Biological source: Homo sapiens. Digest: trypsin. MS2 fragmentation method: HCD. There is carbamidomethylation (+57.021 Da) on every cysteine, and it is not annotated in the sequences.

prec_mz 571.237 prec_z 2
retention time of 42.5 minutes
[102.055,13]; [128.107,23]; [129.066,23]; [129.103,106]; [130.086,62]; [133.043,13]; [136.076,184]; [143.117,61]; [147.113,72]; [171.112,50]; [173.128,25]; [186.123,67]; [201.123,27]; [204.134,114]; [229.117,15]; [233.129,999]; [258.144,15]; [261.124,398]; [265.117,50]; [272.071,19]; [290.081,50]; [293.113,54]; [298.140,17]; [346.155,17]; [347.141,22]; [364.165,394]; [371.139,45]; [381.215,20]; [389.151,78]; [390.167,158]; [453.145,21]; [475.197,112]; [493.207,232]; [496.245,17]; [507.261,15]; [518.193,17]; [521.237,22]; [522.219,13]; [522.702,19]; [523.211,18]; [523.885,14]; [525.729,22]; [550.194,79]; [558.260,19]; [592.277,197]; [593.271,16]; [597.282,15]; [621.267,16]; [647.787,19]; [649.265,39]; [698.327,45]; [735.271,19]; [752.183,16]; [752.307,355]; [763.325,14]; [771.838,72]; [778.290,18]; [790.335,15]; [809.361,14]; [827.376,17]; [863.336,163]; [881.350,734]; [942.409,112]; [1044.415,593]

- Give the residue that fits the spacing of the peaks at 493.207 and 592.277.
  That is a gap of 99.070, so it matches valine (V) (residue mass 99.068).

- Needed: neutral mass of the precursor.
  Take the m/z, subtract 1.00728, multiply what remains by 2, and you get 1140.459 Da.

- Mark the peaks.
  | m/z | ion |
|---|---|
| 147.11 | y1 +K |
| 204.13 | y2 +G |
| 364.17 | y3 +C |
| 493.21 | y4 +E |
| 592.28 | y5 +V |
| 752.31 | y6 +C |
| 881.35 | y7 +E |
| 1044.42 | y8 +Y |
| 261.12 | b2 +PY |
| 390.17 | b3 +E |
| 550.19 | b4 +C |
| 649.27 | b5 +V |
| 129.10 | y1-H2O |
| 130.09 | y1-NH3 |
| 186.12 | y2-H2O |
| 346.16 | y3-H2O |
| 347.14 | y3-NH3 |
| 475.20 | y4-H2O |
| 863.34 | y7-H2O |
| 233.13 | a2 |
| 621.27 | a5 |
| 201.12 | int VE-CO |
| 229.12 | int VE |
| 265.12 | int YE-CO |
| 272.07 | int EC-H2O |
| 290.08 | int EC |
| 293.11 | int YE |
| 371.14 | int ECV-H2O |
| 389.15 | int ECV |
| 453.15 | int YEC |
| 518.19 | int ECVE |
| 102.06 | Imm-E |
| 133.04 | Imm-C(cam) |
| 136.08 | Imm-Y |

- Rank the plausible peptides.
  PYECVECGK
Chance of being right: 85%